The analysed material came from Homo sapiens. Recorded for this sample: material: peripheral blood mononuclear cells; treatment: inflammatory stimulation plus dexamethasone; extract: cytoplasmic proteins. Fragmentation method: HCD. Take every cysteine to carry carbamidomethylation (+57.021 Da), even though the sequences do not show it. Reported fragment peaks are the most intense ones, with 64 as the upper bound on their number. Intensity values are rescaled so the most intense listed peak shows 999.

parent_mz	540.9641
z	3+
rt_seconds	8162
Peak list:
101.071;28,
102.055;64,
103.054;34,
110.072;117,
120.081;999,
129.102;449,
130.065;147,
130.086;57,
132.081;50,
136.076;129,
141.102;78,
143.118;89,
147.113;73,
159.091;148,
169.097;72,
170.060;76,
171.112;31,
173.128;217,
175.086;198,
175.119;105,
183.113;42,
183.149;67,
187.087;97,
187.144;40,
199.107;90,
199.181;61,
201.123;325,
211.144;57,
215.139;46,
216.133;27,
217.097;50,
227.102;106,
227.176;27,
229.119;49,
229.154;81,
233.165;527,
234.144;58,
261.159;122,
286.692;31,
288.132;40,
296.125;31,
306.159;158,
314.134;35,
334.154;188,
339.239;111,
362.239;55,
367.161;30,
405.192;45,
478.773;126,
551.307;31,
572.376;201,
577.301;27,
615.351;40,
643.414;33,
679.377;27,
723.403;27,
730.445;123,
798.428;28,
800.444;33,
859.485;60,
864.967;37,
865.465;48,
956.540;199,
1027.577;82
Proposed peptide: FIFWAPESAPLKSK
Probability correct: 99%
Molecular formula: C80H117N17O19 | Precursor mass error: -0.4 ppm | Explained intensity: 65% | Bonds covered: 10 of 13 | Neutral mass: 1619.870 Da
Fragment assignments: 102.055 immonium E, 120.081 immonium F, 129.102 y1-H2O, 130.086 y1-NH3, 141.102 AP-CO internal, 147.113 y1, 159.091 immonium W, 169.097 AP internal, 183.149 PL-CO internal, 199.107 PE-CO internal, 211.144 PL internal, 216.133 y2-H2O, 227.102 PE internal, 233.165 a2, 234.144 y2, 261.159 b2, 286.692 y5++, 296.125 PES-H2O internal, 306.159 FW-CO internal, 314.134 PES internal, 334.154 FW internal, 339.239 PLK internal, 362.239 y3, 405.192 FWA internal, 478.773 y9++, 572.376 y5, 643.414 y6, 730.445 y7, 859.485 y8, 956.540 y9, 1027.577 y10